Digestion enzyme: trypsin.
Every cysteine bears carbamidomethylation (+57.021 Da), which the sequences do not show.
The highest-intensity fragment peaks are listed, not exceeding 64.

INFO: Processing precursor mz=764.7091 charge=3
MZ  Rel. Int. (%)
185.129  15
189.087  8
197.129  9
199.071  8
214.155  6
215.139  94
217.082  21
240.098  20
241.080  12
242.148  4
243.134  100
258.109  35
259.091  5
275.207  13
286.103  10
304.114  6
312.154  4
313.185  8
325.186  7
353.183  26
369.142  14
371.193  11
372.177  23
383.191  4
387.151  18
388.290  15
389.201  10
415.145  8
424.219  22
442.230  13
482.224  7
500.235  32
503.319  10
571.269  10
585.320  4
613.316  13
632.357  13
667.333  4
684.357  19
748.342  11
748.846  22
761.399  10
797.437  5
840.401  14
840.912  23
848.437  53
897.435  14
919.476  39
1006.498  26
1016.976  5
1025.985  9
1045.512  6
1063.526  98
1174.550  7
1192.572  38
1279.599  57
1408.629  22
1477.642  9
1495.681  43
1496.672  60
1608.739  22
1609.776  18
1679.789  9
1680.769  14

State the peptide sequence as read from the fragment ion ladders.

The neutral mass calculated from the precursor m/z 764.7091 and charge 3+ is 2291.105 Da.

Reading the y ions from the C-terminus, with water plus a proton (19.018) as the start:
y2 275.207: +256.189 = possibly K + K
y3 388.290: +113.083 = L/I
y4 503.319: +115.029 = D
y5 632.357: +129.038 = E
y6 761.399: +129.042 = E
y7 848.437: +87.038 = S
y8 919.476: +71.039 = A
y9 1006.498: +87.022 = S
y10 1063.526: +57.028 = G
y11 1192.572: +129.046 = E
y12 1279.599: +87.027 = S
y13 1408.629: +129.030 = E
y14 1495.681: +87.052 = S
y16 1679.789: +184.108 = a mass that would fit A + L/I
From the final y ion to the whole peptide (MH+): 612.32 = a gap, left open

Take a proton (1.007) as the start and read the b series from the N-terminus:
b2 243.134: +242.127 = a mass that would fit E + L/I, or K + N
b3 372.177: +129.043 = E
b4 500.235: +128.058 = Q
b5 613.316: +113.081 = L/I
b6 684.357: +71.041 = A
b7 797.437: +113.080 = L/I

Reading, N- to C-terminus: (242.127 Da)EQLALSESEGSASEEDL(256.189 Da) (unresolved stretches are given as masses). I and L are not distinguished.

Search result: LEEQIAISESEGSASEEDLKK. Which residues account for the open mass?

The gap of 242.127 is LE, calculated 242.127.
The gap of 256.189 is KK, calculated 256.190.
The peptide's calculated mass is 2291.102 Da.

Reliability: 99%
Fragment matches: 243.134 = b2; 1063.526 = y10; 215.139 = a2; 1496.672 = y14 isotope; 1279.599 = y12; 848.437 = y7; 1495.681 = y14; 919.476 = y8; 1192.572 = y11; 258.109 = internal EQ; 500.235 = b4; 353.183 = internal EQI-H2O; 1006.498 = y9; 372.177 = b3; 1608.739 = y15; 1408.629 = y13; 217.082 = internal SE; 240.098 = internal EQ-H2O; 684.357 = b6; 387.151 = internal EEQ; 388.290 = y3; 185.129 = internal IA; 840.401 = y16++; 369.142 = internal EEQ-H2O; 613.316 = b5; 442.230 = internal EQIA; 632.357 = y5; 275.207 = y2; 241.080 = internal EE-H2O; 371.193 = internal EQI; 748.342 = y14++; 503.319 = y4; 761.399 = y6; 286.103 = internal SES-H2O; 1679.789 = y16; 1477.642 = y14-H2O; 199.071 = internal SE-H2O; 189.087 = internal SE-CO; 313.185 = internal QIA; 1174.550 = y11-H2O; 482.224 = b4-H2O; 304.114 = internal SES; 214.155 = internal QI-CO; 1045.512 = y10-H2O; 1016.976 = y19-NH3++; 797.437 = b7; 259.091 = internal EE; 242.148 = internal QI; 667.333 = b6-NH3; 585.320 = a5